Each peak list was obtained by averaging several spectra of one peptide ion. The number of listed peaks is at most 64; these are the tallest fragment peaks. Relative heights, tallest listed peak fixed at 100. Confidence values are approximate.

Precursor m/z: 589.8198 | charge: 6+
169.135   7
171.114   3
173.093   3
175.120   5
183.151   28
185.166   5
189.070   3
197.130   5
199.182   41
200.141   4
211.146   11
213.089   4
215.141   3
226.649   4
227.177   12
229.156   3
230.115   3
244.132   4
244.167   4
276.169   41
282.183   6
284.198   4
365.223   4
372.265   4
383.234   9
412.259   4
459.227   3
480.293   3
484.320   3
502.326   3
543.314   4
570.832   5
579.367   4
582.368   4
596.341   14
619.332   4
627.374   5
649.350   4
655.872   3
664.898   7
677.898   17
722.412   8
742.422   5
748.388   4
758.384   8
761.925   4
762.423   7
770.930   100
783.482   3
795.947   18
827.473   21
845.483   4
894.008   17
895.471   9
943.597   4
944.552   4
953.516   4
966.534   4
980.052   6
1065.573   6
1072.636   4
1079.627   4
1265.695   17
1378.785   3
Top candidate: KRPEQPALATFAMPDVPPAPTPAEPAATVVAPAPK [60%] or VAQAKSPHVAALGSEAGGTLYGLQVLERIEANQR [5%]
Fragment ions for the leading candidate: y2+ 244.167 | y4+ 412.259 | y6+ 582.368 | b12++ 655.872 | y8-NH3++ 383.234 | b3-NH3+ 365.223

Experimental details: Derived from Escherichia coli. Fragmentation: HCD.